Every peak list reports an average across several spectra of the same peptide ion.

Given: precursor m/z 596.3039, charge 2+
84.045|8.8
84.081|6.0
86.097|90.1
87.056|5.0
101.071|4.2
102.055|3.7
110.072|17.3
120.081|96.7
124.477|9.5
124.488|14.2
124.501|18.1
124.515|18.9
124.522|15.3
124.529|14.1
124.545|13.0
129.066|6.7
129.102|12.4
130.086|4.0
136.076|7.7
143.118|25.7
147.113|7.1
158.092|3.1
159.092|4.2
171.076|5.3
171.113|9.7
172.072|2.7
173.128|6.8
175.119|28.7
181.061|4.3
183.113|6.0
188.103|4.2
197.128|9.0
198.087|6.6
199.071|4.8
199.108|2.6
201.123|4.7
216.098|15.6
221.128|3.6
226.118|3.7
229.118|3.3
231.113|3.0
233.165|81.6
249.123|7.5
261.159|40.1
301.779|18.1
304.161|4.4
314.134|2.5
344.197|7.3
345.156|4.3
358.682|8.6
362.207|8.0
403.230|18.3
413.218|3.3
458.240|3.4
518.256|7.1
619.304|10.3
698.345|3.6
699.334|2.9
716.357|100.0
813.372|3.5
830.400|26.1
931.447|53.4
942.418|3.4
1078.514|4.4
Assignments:
  716.357 y6+
  120.081 immonium F
  86.097 immonium L/I
  233.165 a2+
  931.447 y8+
  261.159 b2+
  175.119 y1+
  830.400 y7+
  403.230 y3+
  216.098 internal-TN
  619.304 y5+
  171.113 internal-PT-CO
  84.045 immonium E-H2O
  358.682 y6++
  362.207 b3+
  249.123 internal-FT
  344.197 b3-H2O+
  518.256 y4+
  198.087 internal-TN-H2O
  87.056 immonium N
  201.123 internal-VE-CO
  304.161 y2+
  1078.514 y9+
  188.103 internal-TN-CO
  102.055 immonium E
  221.128 internal-FT-CO
  698.345 y6-H2O+
  813.372 y7-NH3+
  458.240 b4-H2O+
  229.118 internal-VE
  158.092 y1-NH3+
  231.113 internal-FT-H2O
  699.334 y6-NH3+
  199.108 internal-PT
  314.134 internal-PTD
Match: LFTNPTDVER
How sure: firm, 99%
PTMs: none | Elemental formula: C52H82N14O18 | Organism: Escherichia coli | Order not fixed by the main ion series: none

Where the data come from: Source species: Escherichia coli. The spectra were recorded with HCD fragmentation.